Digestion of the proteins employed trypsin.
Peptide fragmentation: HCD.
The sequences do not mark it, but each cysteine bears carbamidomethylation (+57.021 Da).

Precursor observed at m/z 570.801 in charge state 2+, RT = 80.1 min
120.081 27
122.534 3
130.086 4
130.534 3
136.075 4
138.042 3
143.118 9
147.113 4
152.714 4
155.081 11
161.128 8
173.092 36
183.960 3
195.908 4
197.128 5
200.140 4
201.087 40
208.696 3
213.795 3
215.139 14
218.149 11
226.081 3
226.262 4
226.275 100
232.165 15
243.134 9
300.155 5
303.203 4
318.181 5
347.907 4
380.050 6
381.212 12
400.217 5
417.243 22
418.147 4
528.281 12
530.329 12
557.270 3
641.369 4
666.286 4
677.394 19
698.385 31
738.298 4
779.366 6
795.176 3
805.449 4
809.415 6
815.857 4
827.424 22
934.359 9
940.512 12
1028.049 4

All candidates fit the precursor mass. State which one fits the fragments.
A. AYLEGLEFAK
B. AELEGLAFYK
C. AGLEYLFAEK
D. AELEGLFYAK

Option D, AELEGLFYAK. Compare the matched b and y ions: 2 for A, 7 for B, 1 for C and 9 for D.

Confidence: high
Peak identities:
120.081  Imm-F
130.086  y1-NH3
136.075  Imm-Y
147.113  y1
173.092  a2
200.140  y2-H2O
201.087  b2
218.149  y2
300.155  int. LEG
318.181  int. GLF
381.212  y3
528.281  y4
641.369  y5
698.385  y6
809.415  y7-H2O
827.424  y7
940.512  y8